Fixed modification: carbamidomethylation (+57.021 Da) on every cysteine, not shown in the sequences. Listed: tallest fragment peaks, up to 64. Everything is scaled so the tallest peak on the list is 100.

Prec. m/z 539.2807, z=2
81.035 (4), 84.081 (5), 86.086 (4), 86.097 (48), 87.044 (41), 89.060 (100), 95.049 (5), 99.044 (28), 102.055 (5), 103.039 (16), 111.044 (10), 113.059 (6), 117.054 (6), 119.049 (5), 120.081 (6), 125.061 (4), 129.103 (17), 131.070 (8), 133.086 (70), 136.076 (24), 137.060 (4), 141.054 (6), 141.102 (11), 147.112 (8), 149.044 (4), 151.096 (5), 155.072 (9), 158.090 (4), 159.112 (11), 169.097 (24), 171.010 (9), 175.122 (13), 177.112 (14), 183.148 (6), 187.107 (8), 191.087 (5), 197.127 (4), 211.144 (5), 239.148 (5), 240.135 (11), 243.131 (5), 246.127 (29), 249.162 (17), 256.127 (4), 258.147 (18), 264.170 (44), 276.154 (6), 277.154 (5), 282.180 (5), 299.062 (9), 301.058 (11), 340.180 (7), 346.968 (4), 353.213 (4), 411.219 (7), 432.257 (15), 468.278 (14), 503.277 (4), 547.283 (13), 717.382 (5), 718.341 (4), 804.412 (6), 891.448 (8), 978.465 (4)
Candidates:
1. VSSSGLDSLGR 99%
PTMs: none; Theoretical neutral mass: 1076.5462 Da; Precursor mass error: +0.6 ppm; Matched intensity: 20%; Cleavages seen: 7 of 10; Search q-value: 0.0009; Protein: Liprin-alpha-3 (Ppfia3, P60469); Location: 638-648; Species: Mus musculus; Order not shown by the fragments: G5-L6, S8-G10
Marked peaks: Imm-L/I (86.097), y1-NH3 (158.090), a2 (159.112), b2-H2O (169.097), y1 (175.122), b2 (187.107), b3-H2O (256.127), y4 (432.257), y5 (547.283), y7 (717.382), y8 (804.412), y9 (891.448), y10 (978.465)

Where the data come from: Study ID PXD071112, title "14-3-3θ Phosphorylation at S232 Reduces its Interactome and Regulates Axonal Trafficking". Sampled organism(s): Mus musculus. Sample conditions: material: cerebral cortex; genotype: 14-3-3θ S232D knock-in; sex: female; time: 3 months of age; extract: anti-14-3-3θ immunoprecipitation. The digest was prepared with trypsin. MS instrument: LTQ Orbitrap Velos | fragmentation: HCD.